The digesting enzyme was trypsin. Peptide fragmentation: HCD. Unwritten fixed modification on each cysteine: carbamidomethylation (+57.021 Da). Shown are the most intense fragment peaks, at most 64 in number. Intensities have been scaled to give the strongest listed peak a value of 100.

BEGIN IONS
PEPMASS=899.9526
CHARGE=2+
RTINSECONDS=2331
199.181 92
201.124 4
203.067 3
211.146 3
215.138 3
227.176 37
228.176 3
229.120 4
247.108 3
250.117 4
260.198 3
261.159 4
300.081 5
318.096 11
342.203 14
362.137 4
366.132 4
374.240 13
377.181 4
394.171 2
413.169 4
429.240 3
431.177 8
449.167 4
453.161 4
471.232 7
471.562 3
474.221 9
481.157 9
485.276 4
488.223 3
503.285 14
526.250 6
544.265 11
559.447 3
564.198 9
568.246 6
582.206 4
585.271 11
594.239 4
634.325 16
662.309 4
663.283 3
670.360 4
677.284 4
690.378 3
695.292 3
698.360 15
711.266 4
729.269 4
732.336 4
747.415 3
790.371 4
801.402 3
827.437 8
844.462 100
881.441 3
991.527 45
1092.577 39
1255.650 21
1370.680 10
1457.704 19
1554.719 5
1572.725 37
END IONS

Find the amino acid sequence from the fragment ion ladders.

The precursor is at m/z 899.9526, its charge is 2+, and its neutral mass is 1797.891 Da.

Take water plus a proton (19.018) as the start and read the y series from the C-terminus:
y2 260.198: +241.180 = a gap that may be K + L/I (this step gives no order)
y3 374.240: +114.042 = N
y4 503.285: +129.045 = E
y5 634.325: +131.040 = M
y6 747.415: +113.090 = L/I
y7 844.462: +97.047 = P
y8 991.527: +147.065 = F
y9 1092.577: +101.050 = T
y10 1255.650: +163.073 = Y
y11 1370.680: +115.030 = D
y12 1457.704: +87.024 = S
y13 1572.725: +115.021 = D
Last y ion to MH+: 226.17 = tentatively L/I + L/I

Take a proton (1.007) as the start and read the b series from the N-terminus:
b2 227.176: +226.169 = tentatively L/I + L/I
b3 342.203: +115.027 = D
b4 429.240: +87.037 = S
b5 544.265: +115.025 = D

Partial sequence: [gap 226.169]DSDYTFPLMEN[gap 241.180]. L stands for leucine or isoleucine, which have the same mass.

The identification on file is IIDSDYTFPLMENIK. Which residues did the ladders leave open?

226.169 = II (calculated 226.168)
241.180 = IK (calculated 241.179)
Calculated mass 1797.886 Da; observed 1797.891 Da.

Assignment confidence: 0.99
Peak assignments: 844.462: y7, 199.181: a2, 991.527: y8, 1092.577: y9, 227.176: b2, 1572.725: y13, 1255.650: y10, 1457.704: y12, 634.325: y5, 698.360: internal PLMENI, 342.203: b3, 503.285: y4, 374.240: y3, 585.271: internal PLMEN, 544.265: b5, 318.096: internal DSD, 1370.680: y11, 481.157: internal DSDY, 431.177: internal IDSD, 827.437: y7-NH3, 471.232: internal PLME, 526.250: b5-H2O, 1554.719: y13-H2O, 300.081: internal DSD-H2O, 229.120: internal ID, 790.371: b7-H2O, 485.276: y4-H2O, 201.124: internal ID-CO, 366.132: internal SDY, 747.415: y6, 488.223: internal LMEN, 211.146: internal PL, 203.067: internal DS, 228.176: b2+i, 260.198: y2, 429.240: b4